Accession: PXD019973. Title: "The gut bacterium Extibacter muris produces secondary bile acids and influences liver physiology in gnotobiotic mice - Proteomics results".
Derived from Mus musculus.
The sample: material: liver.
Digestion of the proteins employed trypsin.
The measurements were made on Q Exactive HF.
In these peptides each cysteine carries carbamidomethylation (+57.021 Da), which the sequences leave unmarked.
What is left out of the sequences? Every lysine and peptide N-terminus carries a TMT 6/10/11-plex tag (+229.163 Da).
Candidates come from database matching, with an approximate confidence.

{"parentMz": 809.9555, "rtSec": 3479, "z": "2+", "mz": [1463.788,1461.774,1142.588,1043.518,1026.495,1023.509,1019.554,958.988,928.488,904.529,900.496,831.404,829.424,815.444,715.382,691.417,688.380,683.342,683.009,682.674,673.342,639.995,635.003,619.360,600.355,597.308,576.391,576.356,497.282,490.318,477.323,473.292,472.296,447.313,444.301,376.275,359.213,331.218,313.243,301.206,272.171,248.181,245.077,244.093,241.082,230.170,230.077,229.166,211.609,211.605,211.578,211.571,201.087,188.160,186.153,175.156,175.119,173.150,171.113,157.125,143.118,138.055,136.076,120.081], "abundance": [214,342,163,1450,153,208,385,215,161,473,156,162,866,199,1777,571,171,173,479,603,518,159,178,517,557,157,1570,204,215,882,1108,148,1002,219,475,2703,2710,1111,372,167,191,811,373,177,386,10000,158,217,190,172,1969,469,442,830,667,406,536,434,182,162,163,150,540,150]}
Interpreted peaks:
376.28,y1 +K
477.32,y2 +T
576.39,y3 +V
691.42,y4 +D
904.53,y6 +NV
1019.55,y7 +D
359.21,b1 +E
472.30,b2 +L
600.36,b3 +Q
715.38,b4 +D
829.42,b5 +N
928.49,b6 +V
1043.52,b7 +D
1142.59,b8 +V
1026.50,b7-NH3
331.22,a1
444.30,a2
900.50,a6
230.17,cleaved tag
Candidate: ELQDNVDVTK
Estimated probability: 99%
Modifications: only the fixed ones | Molecular formula: C64[13C]8H121N15[15N]2O24 | Error: -0.9 ppm | Matched intensity: 63% | Cleavages seen: 9 of 9 | Source protein: Solute carrier organic anion transporter family member 1A1 (Slco1a1, Q9QXZ6) | Protein positions: 274-283 | Organism: Mus musculus | Measured neutral mass: 1617.896 Da | Residues the ladder does not order: none